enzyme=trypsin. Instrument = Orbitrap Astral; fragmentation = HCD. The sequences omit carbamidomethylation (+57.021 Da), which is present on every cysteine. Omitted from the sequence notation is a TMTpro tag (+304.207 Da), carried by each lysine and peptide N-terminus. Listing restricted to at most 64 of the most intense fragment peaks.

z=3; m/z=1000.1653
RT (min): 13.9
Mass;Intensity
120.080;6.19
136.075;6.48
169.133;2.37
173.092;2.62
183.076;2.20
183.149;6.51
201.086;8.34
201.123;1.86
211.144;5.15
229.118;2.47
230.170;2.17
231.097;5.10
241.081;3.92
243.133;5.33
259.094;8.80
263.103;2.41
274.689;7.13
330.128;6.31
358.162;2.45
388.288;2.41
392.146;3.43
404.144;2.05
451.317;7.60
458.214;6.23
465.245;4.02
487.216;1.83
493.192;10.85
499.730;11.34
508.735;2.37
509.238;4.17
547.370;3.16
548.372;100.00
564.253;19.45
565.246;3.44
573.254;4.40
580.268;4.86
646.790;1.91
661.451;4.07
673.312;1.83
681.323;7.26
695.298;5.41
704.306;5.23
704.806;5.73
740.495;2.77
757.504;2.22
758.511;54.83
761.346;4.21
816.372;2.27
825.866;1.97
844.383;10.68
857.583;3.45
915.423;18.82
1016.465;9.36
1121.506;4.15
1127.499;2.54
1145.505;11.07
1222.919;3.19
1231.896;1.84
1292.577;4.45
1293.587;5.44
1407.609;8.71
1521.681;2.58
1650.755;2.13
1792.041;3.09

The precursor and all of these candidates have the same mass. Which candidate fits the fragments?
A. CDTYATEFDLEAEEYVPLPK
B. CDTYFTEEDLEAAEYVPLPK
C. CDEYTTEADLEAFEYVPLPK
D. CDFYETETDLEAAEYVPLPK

The answer is CDTYATEFDLEAEEYVPLPK, option A. Series b and y, matched ions: 15 for A, 10 for B, 8 for C and 8 for D.

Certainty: secure
Fragment annotation: 120.08 (imm F); 136.08 (imm Y); 173.09 (internal AT); 183.08 (internal EA-H2O); 183.15 (internal PL-CO); 201.09 (internal EA); 201.12 (internal DL-CO); 211.14 (internal PL); 229.12 (internal DL); 231.10 (internal TE); 241.08 (internal EE-H2O); 243.13 (internal LE); 259.09 (internal EE); 263.10 (internal FD); 274.69 (y2++); 330.13 (internal EAE); 358.16 (internal DLE); 392.15 (internal EFD); 451.32 (y1); 465.25 (b1); 493.19 (internal TEFD); 548.37 (y2); 580.27 (b2); 661.45 (y3); 681.32 (b3); 740.50 (y4-H2O); 758.51 (y4); 844.38 (b4); 857.58 (y5); 915.42 (b5); 1016.47 (b6); 1127.50 (b7-H2O); 1145.51 (b7); 1292.58 (b8); 1293.59 (b8 13C); 1407.61 (b9)